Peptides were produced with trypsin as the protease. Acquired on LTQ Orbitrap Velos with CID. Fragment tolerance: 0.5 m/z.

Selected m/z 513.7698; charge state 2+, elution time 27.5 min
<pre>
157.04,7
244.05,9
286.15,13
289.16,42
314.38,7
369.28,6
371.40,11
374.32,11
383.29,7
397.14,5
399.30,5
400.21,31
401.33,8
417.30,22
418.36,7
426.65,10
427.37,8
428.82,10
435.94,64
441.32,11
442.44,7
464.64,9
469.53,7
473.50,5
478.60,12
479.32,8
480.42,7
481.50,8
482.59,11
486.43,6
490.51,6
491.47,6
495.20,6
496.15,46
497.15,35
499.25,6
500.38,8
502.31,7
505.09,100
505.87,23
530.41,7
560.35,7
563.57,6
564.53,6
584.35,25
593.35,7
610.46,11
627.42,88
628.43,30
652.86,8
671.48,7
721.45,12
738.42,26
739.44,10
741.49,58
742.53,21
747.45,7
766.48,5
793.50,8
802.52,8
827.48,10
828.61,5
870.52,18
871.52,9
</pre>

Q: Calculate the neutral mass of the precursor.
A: Taking the proton mass 1.00728 off the m/z and then multiplying by 2 gives 1025.525 Da.

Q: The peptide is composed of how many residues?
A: Residue count: 10.

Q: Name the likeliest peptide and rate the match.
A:
1) GVENPLQGGR (confidence 0.99)

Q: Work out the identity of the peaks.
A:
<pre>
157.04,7 ?
244.05,9 ?
286.15,13 b3
289.16,42 y3
314.38,7 y6²⁺
369.28,6 ?
371.40,11 y7²⁺
374.32,11 ?
383.29,7 b4-NH3
397.14,5 ?
399.30,5 y4-H2O
400.21,31 b4
401.33,8 b4 isotope
417.30,22 y4
418.36,7 y4 isotope
426.65,10 ?
427.37,8 ?
428.82,10 ?
435.94,64 y8²⁺
441.32,11 ?
442.44,7 ?
464.64,9 ?
469.53,7 ?
473.50,5 ?
478.60,12 ?
479.32,8 b5-H2O
480.42,7 ?
481.50,8 ?
482.59,11 ?
486.43,6 ?
490.51,6 ?
491.47,6 ?
495.20,6 ?
496.15,46 ?
497.15,35 ?
499.25,6 ?
500.38,8 ?
502.31,7 ?
505.09,100 parent-H2O²⁺
505.87,23 ?
530.41,7 y5
560.35,7 ?
563.57,6 ?
564.53,6 ?
584.35,25 ?
593.35,7 b6-NH3
610.46,11 b6
627.42,88 y6
628.43,30 y6 isotope
652.86,8 ?
671.48,7 ?
721.45,12 b7-NH3
738.42,26 b7
739.44,10 b7 isotope
741.49,58 y7
742.53,21 y7 isotope
747.45,7 ?
766.48,5 ?
793.50,8 ?
802.52,8 ?
827.48,10 ?
828.61,5 ?
870.52,18 y8
871.52,9 y8 isotope
</pre>

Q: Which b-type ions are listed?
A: b3, b4, b6 and b7.